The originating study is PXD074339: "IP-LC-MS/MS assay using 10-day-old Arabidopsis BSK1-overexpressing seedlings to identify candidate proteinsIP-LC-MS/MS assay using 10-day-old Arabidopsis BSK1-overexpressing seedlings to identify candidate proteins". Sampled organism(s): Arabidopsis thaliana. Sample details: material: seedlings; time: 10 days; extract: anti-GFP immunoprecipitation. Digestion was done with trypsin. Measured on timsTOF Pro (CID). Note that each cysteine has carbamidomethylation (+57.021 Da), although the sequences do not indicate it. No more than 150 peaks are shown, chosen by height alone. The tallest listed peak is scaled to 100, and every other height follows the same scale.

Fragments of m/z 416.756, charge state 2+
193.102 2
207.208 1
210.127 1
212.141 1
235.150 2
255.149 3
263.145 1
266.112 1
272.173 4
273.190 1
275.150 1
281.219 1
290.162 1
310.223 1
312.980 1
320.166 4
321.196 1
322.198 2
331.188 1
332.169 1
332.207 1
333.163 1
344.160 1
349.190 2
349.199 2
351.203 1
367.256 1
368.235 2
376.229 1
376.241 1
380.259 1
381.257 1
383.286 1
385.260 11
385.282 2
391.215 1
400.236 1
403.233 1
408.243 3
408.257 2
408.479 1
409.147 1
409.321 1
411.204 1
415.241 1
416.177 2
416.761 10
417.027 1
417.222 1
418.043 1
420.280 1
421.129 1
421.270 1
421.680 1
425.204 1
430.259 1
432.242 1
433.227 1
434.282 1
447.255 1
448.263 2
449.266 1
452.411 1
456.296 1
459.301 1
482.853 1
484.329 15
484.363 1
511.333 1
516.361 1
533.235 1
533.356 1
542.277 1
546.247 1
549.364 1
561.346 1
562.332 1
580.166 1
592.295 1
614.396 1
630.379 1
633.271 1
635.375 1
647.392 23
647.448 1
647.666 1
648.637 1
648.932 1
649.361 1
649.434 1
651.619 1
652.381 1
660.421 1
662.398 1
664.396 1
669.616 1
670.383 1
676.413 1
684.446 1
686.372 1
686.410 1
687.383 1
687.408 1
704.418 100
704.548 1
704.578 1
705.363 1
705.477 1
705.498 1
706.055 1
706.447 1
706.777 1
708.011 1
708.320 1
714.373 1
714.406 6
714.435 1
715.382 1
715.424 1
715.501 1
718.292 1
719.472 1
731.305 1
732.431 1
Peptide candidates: {"KGYVLPR": 0.99}
Calculated mass: 831.4967 Da
Backbone bonds with an ion: 5 of 6
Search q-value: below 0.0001
Measured neutral mass: 831.497 Da
Peaks accounted for:
| m/z | ion |
|---|---|
| 255.149 | y2-NH3 |
| 272.173 | y2 |
| 320.166 | internal-GYV |
| 321.196 | a3 |
| 332.169 | b3-NH3 |
| 349.190 | b3 |
| 368.235 | y3-NH3 |
| 376.229 | internal-YVL |
| 385.260 | y3 |
| 408.243 | parent-NH3 2+ |
| 416.761 | parent 2+ |
| 448.263 | b4 |
| 484.329 | y4 |
| 561.346 | b5 |
| 647.392 | y5 |
| 687.383 | y6-NH3 |
| 704.418 | y6 |